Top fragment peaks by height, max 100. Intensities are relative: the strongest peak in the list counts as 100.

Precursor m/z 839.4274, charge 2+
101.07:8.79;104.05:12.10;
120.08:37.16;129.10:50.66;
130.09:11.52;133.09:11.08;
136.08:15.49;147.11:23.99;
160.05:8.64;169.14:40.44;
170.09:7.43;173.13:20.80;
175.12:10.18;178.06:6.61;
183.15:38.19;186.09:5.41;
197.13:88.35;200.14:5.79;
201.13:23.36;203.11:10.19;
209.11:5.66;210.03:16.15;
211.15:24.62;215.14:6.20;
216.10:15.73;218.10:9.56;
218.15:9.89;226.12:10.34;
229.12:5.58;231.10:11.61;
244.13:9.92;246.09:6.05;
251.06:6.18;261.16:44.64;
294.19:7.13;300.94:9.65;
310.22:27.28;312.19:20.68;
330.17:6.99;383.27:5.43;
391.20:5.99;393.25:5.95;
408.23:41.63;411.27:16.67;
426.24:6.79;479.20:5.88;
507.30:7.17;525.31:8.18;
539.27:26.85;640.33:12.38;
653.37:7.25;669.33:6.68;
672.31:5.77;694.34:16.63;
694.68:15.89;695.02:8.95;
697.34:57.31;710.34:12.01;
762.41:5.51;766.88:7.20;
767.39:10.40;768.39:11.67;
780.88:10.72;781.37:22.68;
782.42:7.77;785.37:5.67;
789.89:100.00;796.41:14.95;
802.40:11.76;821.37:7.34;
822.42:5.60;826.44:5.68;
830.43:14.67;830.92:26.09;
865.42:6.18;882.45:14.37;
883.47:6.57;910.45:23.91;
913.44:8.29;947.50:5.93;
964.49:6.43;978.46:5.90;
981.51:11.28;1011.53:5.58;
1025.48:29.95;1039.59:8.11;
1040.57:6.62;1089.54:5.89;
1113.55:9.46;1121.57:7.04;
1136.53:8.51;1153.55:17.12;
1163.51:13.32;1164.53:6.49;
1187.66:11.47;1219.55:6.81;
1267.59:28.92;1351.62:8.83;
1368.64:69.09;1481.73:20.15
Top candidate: VPITNQDNVGTMFNK
ID confidence: firm, 99%
Alternatives: none close
PTMs: none
Formula: C72H116N20O24S
Calculated mass: 1676.8192 Da
Precursor mass error: +12.5 ppm
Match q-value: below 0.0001
Organism: Leuconostoc gelidum
Neutral mass: 1676.840 Da
Stretches of unproven order: G10-T11
Fragment assignments: y_1 at 147.11 | y_2 at 261.16 | y_3 at 408.23 | y_4 at 539.27 | y_6 at 697.34 | y_7 at 796.41 | y_8 at 910.45 | y_9 at 1025.48 | y_10 at 1153.55 | y_11 at 1267.59 | y_12 at 1368.64 | y_13 at 1481.73 | y_14^2 at 789.89 | b_2 at 197.13 | b_3 at 310.22 | b_4 at 411.27 | b_5 at 525.31 | b_6 at 653.37 | b_7 at 768.39 | b_8 at 882.45 | b_9 at 981.51 | y_1-H2O at 129.10 | y_1-NH3 at 130.09 | y_2-NH3 at 244.13 | y_3-NH3 at 391.20 | y_12-NH3 at 1351.62 | y_14-H2O^2 at 780.88 | b_4-H2O at 393.25 | b_5-H2O at 507.30 | b_9-NH3 at 964.49 | b_11-H2O at 1121.57 | a_2 at 169.14 | a_4 at 383.27 | p-H2O^2 at 830.43 | p-NH3^2 at 830.92 | internal PI-CO at 183.15 | internal PI at 211.15 | internal IT at 215.14 | internal TN at 216.10 | internal PIT-H2O at 294.19 | internal PIT at 312.19 | internal PITN at 426.24 | internal PITNQD at 669.33 | Q immonium at 101.07 | M immonium at 104.05 | F immonium at 120.08

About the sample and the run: The enzyme used for digestion was trypsin. The instrument was Q Exactive HF-X, and the fragmentation method was HCD.